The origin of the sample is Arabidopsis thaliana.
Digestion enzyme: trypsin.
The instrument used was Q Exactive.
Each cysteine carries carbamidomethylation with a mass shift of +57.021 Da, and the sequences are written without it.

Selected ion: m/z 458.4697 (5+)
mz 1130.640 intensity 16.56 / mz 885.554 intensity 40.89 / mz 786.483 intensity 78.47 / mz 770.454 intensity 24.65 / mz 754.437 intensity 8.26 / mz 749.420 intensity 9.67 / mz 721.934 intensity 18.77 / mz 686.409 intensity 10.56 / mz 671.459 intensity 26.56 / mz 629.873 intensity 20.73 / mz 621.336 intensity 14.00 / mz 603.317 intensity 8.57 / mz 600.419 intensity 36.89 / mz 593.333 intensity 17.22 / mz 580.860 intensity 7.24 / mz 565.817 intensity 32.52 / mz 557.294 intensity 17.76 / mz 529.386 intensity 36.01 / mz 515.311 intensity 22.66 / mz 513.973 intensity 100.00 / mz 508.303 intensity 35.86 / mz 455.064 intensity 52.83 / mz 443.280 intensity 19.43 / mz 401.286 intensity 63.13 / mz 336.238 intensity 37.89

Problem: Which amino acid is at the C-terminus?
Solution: Arginine, R.

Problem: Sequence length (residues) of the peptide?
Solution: A total of 20 residues.

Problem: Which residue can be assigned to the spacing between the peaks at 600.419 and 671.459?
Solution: The step is 71.040; alanine (A) has residue mass 71.037 and matches it.

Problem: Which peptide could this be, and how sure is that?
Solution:
1) KYTEVKPALKNMVDAAKLIR: 99%

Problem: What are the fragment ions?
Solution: 336.24 -> y6^2+ | 401.29 -> y3 | 443.28 -> y8^2+ | 455.06 -> p-NH3^5+ | 513.97 -> y14^3+ | 529.39 -> y4 | 565.82 -> y10^2+ | 593.33 -> a5 | 600.42 -> y5 | 603.32 -> b5-H2O | 621.34 -> b5 | 629.87 -> y11^2+ | 671.46 -> y6 | 686.41 -> y12^2+ | 721.93 -> y13^2+ | 749.42 -> b6 | 770.45 -> y14^2+ | 786.48 -> y7 | 885.55 -> y8 | 1130.64 -> y10

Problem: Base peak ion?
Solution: The m/z 513.973 peak is y14^3+, meaning the last 14 residues (PALKNMVDAAKLIR), charge 3+.

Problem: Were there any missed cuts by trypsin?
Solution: Missed cleavages: 3; C-terminal to K1, K10 and K17.

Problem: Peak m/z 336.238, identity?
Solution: It is y6^2+ at m/z 336.238: the last 6 residues (AAKLIR), charge 2+.

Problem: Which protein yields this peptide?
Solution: 5-methyltetrahydropteroyltriglutamate--homocysteine methyltransferase 1 (MS1, O50008), residues 739 to 758 (other genes whose proteins hold it: 1).